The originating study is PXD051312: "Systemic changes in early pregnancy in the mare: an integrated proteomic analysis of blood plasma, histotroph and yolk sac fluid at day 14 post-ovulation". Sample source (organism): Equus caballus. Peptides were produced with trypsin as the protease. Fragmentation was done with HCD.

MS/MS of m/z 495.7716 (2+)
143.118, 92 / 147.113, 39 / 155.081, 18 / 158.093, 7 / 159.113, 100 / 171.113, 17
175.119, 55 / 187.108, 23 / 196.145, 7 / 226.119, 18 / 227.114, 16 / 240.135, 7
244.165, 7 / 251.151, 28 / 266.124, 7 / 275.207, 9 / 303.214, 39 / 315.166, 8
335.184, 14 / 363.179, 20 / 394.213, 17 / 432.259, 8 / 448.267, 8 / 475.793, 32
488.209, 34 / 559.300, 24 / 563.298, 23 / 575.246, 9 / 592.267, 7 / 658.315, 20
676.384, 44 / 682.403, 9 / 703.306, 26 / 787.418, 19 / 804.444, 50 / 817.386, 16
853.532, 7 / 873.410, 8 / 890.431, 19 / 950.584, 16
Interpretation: SVQLMEKR [firm, 99%]
Mods: none; Formula: C41H75N13O13S; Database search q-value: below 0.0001
Interpreted peaks:
143.118, 92 [unassigned] / 147.113, 39 [unassigned] / 155.081, 18 [unassigned] / 158.093, 7 [y1-NH3] / 159.113, 100 [a2] / 171.113, 17 [unassigned]
175.119, 55 [y1] / 187.108, 23 [b2] / 196.145, 7 [unassigned] / 226.119, 18 [unassigned] / 227.114, 16 [unassigned] / 240.135, 7 [unassigned]
244.165, 7 [unassigned] / 251.151, 28 [unassigned] / 266.124, 7 [unassigned] / 275.207, 9 [unassigned] / 303.214, 39 [y2] / 315.166, 8 [b3]
335.184, 14 [unassigned] / 363.179, 20 [unassigned] / 394.213, 17 [y6-NH3(2+)] / 432.259, 8 [y3] / 448.267, 8 [unassigned] / 475.793, 32 [unassigned]
488.209, 34 [unassigned] / 559.300, 24 [unassigned] / 563.298, 23 [y4] / 575.246, 9 [unassigned] / 592.267, 7 [unassigned] / 658.315, 20 [unassigned]
676.384, 44 [y5] / 682.403, 9 [unassigned] / 703.306, 26 [unassigned] / 787.418, 19 [y6-NH3] / 804.444, 50 [y6] / 817.386, 16 [unassigned]
853.532, 7 [unassigned] / 873.410, 8 [unassigned] / 890.431, 19 [unassigned] / 950.584, 16 [unassigned]